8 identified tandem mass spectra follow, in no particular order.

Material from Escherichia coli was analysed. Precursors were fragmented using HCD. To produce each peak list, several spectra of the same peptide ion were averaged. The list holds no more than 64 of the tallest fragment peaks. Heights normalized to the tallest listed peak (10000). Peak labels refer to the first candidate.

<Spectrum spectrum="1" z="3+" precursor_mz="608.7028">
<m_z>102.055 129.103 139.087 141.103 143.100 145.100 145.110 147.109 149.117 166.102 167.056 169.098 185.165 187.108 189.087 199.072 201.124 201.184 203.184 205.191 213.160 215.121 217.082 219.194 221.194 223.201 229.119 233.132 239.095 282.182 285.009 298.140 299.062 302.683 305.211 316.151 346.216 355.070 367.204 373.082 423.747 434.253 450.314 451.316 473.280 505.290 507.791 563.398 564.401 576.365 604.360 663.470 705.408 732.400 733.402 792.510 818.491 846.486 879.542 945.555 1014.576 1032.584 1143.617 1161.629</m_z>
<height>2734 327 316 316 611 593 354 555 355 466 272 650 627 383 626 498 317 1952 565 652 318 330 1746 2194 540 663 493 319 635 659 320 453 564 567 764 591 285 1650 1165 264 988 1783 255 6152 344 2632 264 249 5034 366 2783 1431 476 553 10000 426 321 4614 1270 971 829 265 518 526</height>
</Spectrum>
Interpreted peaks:
102.055  imm(E)
169.098  int. VS-H2O
185.165  int. IV-CO
187.108  int. VS
189.087  int. SE-CO
199.072  int. SE-H2O
201.124  int. VE-CO
213.160  int. IV
217.082  int. SE
229.119  int. VE
298.140  int. VSE-H2O
305.211  cleaved tag
316.151  int. VSE
434.253  b1
451.316  y1
505.290  b2
564.401  y2
576.365  a3
604.360  b3
663.470  y3
705.408  a4
733.402  b4
792.510  y4
818.491  a5
846.486  b5
879.542  y5
945.555  b6
1014.576  b7-H2O
1032.584  b7
1143.617  b8-H2O
1161.629  b8
Rank 1: [iTRAQ8plex]-EAVEIVSEVLK[iTRAQ8plex] (99%)

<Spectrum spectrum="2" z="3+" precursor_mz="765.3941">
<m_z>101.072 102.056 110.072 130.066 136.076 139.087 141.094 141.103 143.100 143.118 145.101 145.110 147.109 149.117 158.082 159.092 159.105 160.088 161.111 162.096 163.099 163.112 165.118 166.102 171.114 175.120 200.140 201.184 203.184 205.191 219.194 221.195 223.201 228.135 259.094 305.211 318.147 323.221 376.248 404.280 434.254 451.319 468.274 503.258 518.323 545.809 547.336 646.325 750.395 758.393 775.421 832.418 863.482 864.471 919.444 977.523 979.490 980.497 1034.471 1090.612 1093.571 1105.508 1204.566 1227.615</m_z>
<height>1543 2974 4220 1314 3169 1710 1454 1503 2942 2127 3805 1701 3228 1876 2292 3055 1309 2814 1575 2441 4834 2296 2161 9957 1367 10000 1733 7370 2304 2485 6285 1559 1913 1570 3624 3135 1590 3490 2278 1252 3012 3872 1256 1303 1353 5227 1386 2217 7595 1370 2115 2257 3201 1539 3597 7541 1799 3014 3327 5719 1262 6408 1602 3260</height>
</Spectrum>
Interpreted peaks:
102.056  imm(E)
159.092  imm(W)
175.120  y1
305.211  cleaved tag
646.325  y6
750.395  b5
832.418  y7
863.482  b6
919.444  y8
977.523  b7
1034.471  y9
1090.612  b8
1105.508  y10
1204.566  y11
Rank 1: [iTRAQ8plex]-GTTEGINLVAN[Deamidated]SWGNSNVR (99%)

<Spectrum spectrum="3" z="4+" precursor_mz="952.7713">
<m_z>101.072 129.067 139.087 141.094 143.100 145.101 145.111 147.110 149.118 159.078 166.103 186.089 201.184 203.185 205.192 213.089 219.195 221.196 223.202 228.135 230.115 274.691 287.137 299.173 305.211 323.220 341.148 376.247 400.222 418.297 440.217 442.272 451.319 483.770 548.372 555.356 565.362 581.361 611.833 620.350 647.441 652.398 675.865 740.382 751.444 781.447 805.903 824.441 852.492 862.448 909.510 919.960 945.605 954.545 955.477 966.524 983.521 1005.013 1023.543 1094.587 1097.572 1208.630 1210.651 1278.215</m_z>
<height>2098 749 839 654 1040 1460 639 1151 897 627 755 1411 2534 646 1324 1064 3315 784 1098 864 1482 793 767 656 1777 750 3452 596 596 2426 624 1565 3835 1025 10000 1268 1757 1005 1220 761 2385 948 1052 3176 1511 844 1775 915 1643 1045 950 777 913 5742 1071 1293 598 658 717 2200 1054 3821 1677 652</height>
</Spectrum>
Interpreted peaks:
101.072  imm(Q)
228.135  int. AVG
274.691  y2++
287.137  int. AQS
299.173  int. LNA
305.211  cleaved tag
341.148  int. GPDA
400.222  int. AQSL
442.272  b1
451.319  y1
483.770  b7++
548.372  y2
555.356  b2
611.833  b9++
647.441  y3
675.865  b10++
740.382  b11++
805.903  b12++
824.441  b5
862.448  b13++
945.605  y6
966.524  b7
1094.587  b8
Rank 1: [iTRAQ8plex]-HIGPDAAQQQEMLNAVGAQSLNALTGQIVPK[iTRAQ8plex] (90%)

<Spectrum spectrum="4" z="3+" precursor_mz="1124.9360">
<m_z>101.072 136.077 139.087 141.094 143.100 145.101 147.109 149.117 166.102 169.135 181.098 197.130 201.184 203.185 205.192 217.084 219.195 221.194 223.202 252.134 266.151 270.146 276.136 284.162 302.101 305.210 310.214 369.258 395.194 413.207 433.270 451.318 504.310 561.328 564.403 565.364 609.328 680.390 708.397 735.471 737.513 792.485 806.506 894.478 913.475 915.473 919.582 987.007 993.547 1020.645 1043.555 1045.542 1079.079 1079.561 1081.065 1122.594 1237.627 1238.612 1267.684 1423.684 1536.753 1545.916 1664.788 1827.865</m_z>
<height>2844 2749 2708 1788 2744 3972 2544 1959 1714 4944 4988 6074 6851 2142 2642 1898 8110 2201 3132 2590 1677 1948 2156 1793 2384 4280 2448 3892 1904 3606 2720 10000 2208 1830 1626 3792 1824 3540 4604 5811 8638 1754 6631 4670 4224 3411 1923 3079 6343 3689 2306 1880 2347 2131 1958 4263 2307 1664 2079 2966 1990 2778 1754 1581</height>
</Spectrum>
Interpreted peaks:
101.072  imm(Q)
136.077  imm(Y)
266.151  int. PVS-H2O
276.136  int. AGF
284.162  int. PVS
302.101  int. EN[Deamidated]G
305.210  cleaved tag
413.207  int. PVSE
433.270  b2
451.318  y1
504.310  b3
561.328  b4
564.403  y2
708.397  b5
735.471  y4
806.506  y5
894.478  b6
919.582  y6
993.547  b7
1020.645  y7
1122.594  b8
1237.627  b9
1238.612  b9 isotope
1423.684  b11
1536.753  b12
1545.916  y12
1664.788  b13
1827.865  b14
Rank 1: [iTRAQ8plex]-GAAGFWVEN[Deamidated]GEIQYPVSEITIAGNLK[iTRAQ8plex] (99%)

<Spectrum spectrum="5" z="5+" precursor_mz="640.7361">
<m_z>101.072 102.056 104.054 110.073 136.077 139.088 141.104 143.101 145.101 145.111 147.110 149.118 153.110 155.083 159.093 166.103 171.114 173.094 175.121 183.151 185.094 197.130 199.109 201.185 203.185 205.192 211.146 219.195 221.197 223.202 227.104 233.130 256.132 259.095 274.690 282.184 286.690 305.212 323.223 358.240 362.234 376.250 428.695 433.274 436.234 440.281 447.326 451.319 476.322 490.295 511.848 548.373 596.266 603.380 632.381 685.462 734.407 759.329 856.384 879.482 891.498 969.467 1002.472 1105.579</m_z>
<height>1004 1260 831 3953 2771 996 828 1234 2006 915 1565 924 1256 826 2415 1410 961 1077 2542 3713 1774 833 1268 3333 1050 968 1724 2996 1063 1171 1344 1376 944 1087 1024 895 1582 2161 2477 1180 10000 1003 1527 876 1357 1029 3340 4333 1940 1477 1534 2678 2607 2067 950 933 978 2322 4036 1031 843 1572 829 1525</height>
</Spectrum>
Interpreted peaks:
102.056  imm(E)
110.073  imm(H)
136.077  imm(Y)
175.121  y1
282.184  int. PIA
305.212  cleaved tag
362.234  b1
428.695  y6++
436.234  y3
447.326  a2
596.266  y4
685.462  b4
759.329  y5
856.384  y6
969.467  y7
Rank 1: [iTRAQ8plex]-GIPIATTTAVALAEHHDLDLPYC[Carbamidomethyl]FNR (90%)

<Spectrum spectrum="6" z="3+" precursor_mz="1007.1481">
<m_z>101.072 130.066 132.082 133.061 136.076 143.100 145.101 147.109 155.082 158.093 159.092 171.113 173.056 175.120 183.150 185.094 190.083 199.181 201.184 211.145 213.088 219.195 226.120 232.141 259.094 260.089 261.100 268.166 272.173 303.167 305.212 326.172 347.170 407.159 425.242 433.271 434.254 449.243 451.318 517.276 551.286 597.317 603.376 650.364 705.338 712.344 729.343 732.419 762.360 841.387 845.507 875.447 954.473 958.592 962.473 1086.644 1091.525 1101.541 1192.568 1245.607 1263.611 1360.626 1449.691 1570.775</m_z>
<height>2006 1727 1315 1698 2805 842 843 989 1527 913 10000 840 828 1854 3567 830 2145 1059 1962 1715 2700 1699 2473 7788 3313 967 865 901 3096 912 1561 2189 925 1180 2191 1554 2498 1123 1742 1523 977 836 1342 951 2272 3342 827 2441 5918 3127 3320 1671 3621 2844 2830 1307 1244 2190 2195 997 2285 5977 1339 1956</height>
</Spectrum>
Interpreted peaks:
136.076  imm(Y)
158.093  y1-NH3
159.092  imm(W)
171.113  int. IG
173.056  int. GD
175.120  y1
183.150  int. PI-CO
185.094  int. DP-CO
211.145  int. PI
213.088  int. DP
232.141  y2
260.089  int. SGD
305.212  cleaved tag
326.172  int. DPI
347.170  y3
407.159  int. FSGD
434.254  b1
517.276  y5
597.317  b2
705.338  y7
712.344  b3
762.360  y8
841.387  b4
875.447  y9
954.473  b5
962.473  y10
1091.525  y11
1101.541  b6
1192.568  y12
1245.607  b8
1263.611  y13
1360.626  b9
1449.691  y14
1570.775  b11
Rank 1: [iTRAQ8plex]-EYDELFSGDPIWATESIGGMGLDGR (99%)

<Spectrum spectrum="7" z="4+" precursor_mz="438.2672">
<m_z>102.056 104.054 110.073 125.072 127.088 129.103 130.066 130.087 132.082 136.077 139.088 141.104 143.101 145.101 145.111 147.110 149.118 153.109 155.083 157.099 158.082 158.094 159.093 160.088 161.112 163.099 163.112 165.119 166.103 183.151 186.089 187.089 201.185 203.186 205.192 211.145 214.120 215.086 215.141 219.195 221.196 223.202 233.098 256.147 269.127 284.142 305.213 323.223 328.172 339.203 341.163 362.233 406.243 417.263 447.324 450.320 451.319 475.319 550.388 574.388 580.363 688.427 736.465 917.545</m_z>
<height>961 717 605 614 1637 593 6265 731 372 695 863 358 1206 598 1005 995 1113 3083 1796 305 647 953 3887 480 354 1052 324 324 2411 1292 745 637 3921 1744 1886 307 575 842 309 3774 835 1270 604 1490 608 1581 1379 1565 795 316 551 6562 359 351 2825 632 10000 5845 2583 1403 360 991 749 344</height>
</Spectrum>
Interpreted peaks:
159.093  imm(W)
305.213  cleaved tag
341.163  int. GPW
362.233  b1
417.263  y4++
447.324  a2
451.319  y1
475.319  b2
550.388  y2
574.388  b3
688.427  b4
736.465  y3
917.545  b7
Rank 1: [iTRAQ8plex]-GLVNATGPWVK[iTRAQ8plex] (99%)

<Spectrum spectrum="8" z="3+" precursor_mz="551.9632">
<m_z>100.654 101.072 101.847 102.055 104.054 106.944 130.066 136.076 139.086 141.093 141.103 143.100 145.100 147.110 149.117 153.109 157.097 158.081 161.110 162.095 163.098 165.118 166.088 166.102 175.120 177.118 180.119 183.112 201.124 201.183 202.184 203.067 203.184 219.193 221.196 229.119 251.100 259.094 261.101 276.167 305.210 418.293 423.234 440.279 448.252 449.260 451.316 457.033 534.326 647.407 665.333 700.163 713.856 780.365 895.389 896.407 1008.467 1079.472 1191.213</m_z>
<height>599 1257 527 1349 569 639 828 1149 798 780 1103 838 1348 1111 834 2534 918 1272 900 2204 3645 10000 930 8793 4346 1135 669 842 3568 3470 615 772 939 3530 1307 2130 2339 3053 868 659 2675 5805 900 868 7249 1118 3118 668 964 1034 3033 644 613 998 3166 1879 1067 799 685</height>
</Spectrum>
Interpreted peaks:
101.072  imm(Q)
175.120  y1
276.167  y2
305.210  cleaved tag
418.293  b1
423.234  y3
665.333  y5
780.365  y6
895.389  y7
896.407  y7 isotope
1008.467  y8
Rank 1: [iTRAQ8plex]-IN[Deamidated]LLDDNQFTR (99%)